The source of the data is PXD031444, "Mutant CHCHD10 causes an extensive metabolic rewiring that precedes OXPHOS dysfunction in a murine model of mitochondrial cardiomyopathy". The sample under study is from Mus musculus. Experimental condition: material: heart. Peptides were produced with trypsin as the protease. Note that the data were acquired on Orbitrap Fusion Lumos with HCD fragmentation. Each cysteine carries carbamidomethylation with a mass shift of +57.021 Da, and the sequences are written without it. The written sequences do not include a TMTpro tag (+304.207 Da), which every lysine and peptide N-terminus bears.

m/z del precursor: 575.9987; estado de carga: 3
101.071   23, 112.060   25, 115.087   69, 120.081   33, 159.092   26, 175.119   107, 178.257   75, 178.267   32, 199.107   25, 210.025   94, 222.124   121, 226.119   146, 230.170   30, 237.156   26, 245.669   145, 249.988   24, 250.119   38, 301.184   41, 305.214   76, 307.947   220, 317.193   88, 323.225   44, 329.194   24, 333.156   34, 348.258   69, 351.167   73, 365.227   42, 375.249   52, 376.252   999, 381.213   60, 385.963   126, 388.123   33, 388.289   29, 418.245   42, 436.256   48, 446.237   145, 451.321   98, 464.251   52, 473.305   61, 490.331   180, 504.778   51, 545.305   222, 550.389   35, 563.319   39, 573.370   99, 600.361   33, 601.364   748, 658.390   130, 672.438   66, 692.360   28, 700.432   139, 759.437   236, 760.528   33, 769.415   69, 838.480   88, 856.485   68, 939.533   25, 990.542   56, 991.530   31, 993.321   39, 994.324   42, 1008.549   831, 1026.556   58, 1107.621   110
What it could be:
1. APQVST[-18.0106]PTLVEAAR - 70%
2. APQVS[-18.0106]TPTLVEAAR - 20%
The peaks do not settle the modification site.
Protein's organism: Mus musculus; Precursor neutral mass: 1724.974 Da
Peak labels (first sequence):
175.12: y1
317.19: y3
446.24: y4
545.31: y5
658.39: y6
759.44: y7
856.49: y8
939.53: y9
1026.56: y10
563.32: y11^2+
376.25: b1
473.31: b2
601.36: b3
700.43: b4
838.48: y8-H2O
1008.55: y10-H2O
504.78: y10-H2O^2+
1107.62: y11-H2O
348.26: a1
573.37: a3
672.44: a4
199.11: int(PT)
226.12: int(PQ)
101.07: immonium Q
305.21: whole tag